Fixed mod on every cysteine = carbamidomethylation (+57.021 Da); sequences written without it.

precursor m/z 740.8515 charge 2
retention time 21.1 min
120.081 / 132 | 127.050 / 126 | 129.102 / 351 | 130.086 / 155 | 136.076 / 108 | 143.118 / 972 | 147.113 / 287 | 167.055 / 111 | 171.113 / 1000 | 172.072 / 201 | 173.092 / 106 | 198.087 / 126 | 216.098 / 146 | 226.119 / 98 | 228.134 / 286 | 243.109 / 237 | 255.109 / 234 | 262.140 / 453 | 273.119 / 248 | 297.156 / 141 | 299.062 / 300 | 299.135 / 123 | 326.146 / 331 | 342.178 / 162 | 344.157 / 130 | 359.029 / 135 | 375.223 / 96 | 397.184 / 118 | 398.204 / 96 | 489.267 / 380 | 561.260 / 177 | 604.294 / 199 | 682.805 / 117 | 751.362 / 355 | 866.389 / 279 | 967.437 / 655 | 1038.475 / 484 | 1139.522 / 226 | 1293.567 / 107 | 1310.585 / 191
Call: VAGNTATDFDNIDK
ID confidence: 0.99
Mods: none
Chemical formula: C62H97N17O25
Theoretical neutral mass: 1479.6842 Da
Precursor mass error: +2.9 ppm
Share of listed intensity explained: 83%
Bonds covered: 12 of 13
Protein: Elongation factor Tu (tuf, C7GG86)
Position in protein: 40-53
Precursor neutral mass: 1479.688 Da
Fragment ions: y(1) (147.11) | y(2) (262.14) | y(3) (375.22) | y(4) (489.27) | y(5) (604.29) | y(6) (751.36) | y(7) (866.39) | y(8) (967.44) | y(9) (1038.48) | y(10) (1139.52) | y(12) (1310.59) | b(2) (171.11) | b(3) (228.13) | b(4) (342.18) | y(1)-H2O (129.10) | y(1)-NH3 (130.09) | y(10)-H2O++ (561.26) | y(12)-NH3 (1293.57) | y(13)-NH3++ (682.81) | a(2) (143.12) | int. GN (172.07) | int. TA (173.09) | int. NT-H2O (198.09) | int. NT (216.10) | int. AGN (243.11) | int. GNT-H2O (255.11) | int. GNT (273.12) | int. AGNT (344.16) | imm(F) (120.08)

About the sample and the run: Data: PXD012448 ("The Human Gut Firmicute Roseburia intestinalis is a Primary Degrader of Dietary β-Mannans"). The sample under study is from Roseburia intestinalis L1-82. Experimental condition: strain: L1-82; genome: PRJNA30005; medium: YCFA with 0.5% acetylated galactoglucomannan; time: mid-exponential phase. Proteolysis was carried out with trypsin. Acquisition: HCD on Q Exactive.